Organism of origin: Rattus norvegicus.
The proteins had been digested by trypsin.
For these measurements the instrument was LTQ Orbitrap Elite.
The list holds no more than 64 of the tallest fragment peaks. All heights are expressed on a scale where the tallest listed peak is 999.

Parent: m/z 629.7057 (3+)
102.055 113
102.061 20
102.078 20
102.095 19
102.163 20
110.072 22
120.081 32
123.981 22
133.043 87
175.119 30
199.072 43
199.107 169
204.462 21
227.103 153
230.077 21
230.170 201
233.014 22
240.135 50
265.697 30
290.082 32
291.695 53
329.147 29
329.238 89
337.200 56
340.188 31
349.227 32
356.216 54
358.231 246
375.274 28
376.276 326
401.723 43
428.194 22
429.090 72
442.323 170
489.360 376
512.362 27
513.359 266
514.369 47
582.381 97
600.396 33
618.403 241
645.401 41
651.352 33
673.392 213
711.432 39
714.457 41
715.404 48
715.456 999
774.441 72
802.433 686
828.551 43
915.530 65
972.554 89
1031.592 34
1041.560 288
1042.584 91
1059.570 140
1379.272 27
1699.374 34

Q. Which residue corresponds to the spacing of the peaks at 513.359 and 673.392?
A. The step is 160.033; cysteine (C) with carbamidomethylation has residue mass 160.031 and matches it.

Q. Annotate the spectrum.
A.
376.276 → y1
489.360 → y2
618.403 → y3
715.456 → y4
358.231 → y4++
329.238 → b1
442.323 → b2
513.359 → b3
673.392 → b4
802.433 → b5
1059.570 → b8
600.396 → y3-H2O
349.227 → y4-H2O++
1041.560 → b8-H2O
774.441 → a5
199.107 → internal PE-CO
227.103 → internal PE
290.082 → internal C(cam)E
340.188 → internal LPE
102.055 → E immonium
133.043 → C(cam) immonium
230.170 → whole tag

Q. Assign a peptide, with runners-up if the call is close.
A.
1) (tmt)-VIAC(cam)ELGSLPELK(tmt) | 99%

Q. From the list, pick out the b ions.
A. b1, b2, b3, b4, b5 and b8.

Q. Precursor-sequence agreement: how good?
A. By calculation the m/z is 629.7057, which means an error of 0.0 ppm.

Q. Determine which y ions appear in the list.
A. y1, y2, y3 and y4.